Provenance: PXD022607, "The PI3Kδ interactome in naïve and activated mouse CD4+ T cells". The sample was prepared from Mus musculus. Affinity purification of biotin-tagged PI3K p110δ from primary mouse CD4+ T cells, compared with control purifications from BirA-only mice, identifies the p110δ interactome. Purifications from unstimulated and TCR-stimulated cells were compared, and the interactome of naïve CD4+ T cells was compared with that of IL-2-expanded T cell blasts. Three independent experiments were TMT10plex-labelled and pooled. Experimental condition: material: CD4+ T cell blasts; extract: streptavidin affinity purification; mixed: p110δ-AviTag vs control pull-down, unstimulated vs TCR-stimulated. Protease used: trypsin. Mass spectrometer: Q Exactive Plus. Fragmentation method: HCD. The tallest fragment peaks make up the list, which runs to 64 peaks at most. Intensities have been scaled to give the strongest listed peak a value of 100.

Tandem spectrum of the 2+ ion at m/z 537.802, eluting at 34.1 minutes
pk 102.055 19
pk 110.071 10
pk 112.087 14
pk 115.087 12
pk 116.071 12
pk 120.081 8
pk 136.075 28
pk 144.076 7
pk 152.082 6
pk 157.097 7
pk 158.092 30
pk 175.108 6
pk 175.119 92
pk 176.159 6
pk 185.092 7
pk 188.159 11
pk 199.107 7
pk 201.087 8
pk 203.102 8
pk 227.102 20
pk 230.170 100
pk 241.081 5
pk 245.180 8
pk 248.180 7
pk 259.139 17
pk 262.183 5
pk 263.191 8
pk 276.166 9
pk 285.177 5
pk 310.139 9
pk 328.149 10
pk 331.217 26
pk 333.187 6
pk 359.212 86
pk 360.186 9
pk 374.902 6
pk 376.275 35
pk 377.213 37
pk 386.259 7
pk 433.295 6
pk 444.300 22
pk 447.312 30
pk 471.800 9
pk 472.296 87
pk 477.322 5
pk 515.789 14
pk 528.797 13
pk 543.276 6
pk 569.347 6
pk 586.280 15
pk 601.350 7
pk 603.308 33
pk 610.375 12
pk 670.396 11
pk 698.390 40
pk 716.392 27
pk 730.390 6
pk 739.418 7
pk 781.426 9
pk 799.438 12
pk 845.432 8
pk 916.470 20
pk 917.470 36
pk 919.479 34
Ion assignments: 102.055 imm(E), 112.087 imm(R-NH3), 158.092 y1-NH3, 175.108 int TT-CO, 175.119 y1, 185.092 int TT-H2O, 199.107 int PE-CO, 203.102 int TT, 227.102 int PE, 230.170 intact tag, 259.139 y2-NH3, 276.166 y2, 310.139 int PET-H2O, 328.149 int PET, 331.217 a1, 359.212 b1, 360.186 y3-NH3, 377.213 y3, 444.300 a2, 472.296 b2, 528.797 prec-H2O++, 569.347 b3, 586.280 y5-NH3, 603.308 y5, 670.396 a4, 698.390 b4, 716.392 y6, 781.426 b5-H2O, 799.438 b5
Peptide call: [TMT6plex]-EIPETTR [99%]
Modifications: a TMT 6/10/11-plex tag on the N-terminus
Formula: C43[13C]4H80N11[15N]O16
Calculated mass: 1073.5920 Da
Matched intensity: 65%
Cleavages seen: 6 of 6
From protein: U4/U6 small nuclear ribonucleoprotein Prp4 (Prpf4, Q9DAW6)
Organism: Mus musculus
Neutral mass: 1073.589 Da
Residues the ladder does not order: none